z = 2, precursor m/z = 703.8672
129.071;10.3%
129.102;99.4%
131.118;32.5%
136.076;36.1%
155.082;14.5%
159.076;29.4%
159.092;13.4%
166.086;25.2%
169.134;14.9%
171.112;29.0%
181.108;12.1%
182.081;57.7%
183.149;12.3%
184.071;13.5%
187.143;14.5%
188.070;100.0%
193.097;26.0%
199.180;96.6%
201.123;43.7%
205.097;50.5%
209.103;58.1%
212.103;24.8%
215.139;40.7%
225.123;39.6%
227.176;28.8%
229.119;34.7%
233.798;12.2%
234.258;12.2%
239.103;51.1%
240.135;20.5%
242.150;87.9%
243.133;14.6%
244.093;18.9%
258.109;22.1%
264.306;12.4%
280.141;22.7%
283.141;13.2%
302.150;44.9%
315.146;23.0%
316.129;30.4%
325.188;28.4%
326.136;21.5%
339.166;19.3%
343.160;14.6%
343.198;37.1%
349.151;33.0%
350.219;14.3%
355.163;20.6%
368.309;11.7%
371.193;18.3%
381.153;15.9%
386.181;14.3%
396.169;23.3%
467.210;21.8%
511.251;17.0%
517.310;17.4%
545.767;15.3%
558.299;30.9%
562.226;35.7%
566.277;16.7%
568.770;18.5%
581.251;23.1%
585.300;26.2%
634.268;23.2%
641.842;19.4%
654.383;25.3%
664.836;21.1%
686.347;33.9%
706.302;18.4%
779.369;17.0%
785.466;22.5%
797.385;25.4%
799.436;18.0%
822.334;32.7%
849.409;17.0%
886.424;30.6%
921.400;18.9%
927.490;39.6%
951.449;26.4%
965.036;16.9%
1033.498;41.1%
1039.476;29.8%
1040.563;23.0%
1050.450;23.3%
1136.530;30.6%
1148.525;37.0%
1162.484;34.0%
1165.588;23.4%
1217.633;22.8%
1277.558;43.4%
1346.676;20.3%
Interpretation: IQTINKNDLQGY
Probability correct: 0.99
PTMs: none
Formula: C61H99N17O21
Calculated monoisotopic mass: 1405.7201 Da
Share of listed intensity explained: 18%
Backbone bonds with an ion: 6 of 11
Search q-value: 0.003
Protein: Mitochondrial-processing peptidase subunit beta (mppb-1, Q23295)
Species: Caenorhabditis elegans
Order not shown by the fragments: I1-Q2, N5-D8, L9-Q10
Fragment ions: {"136.076": "imm. Y", "182.081": "y1", "225.123": "b2-NH3", "239.103": "y2", "242.150": "b2", "325.188": "b3-H2O", "343.198": "b3", "349.151": "y3-H2O", "927.490": "b8", "951.449": "y8", "1165.588": "y10"}

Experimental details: The biological source of the sample is Caenorhabditis elegans. Experimental condition: strain: syp-4::ha(ie29); gfp::cosa-1(meIs8); genotype: HA-tagged SYP-4, GFP-tagged COSA-1; material: meiotic nuclei from germline; time: young adult (48 hours after L1); medium: peptone-enriched nematode growth medium with E. coli OP50; treatment: bait: anti-HA antibody (SYP-4::HA); extract: anti-HA immunoprecipitation, in-gel digestion. The peptides come from proteins digested with chymotrypsin.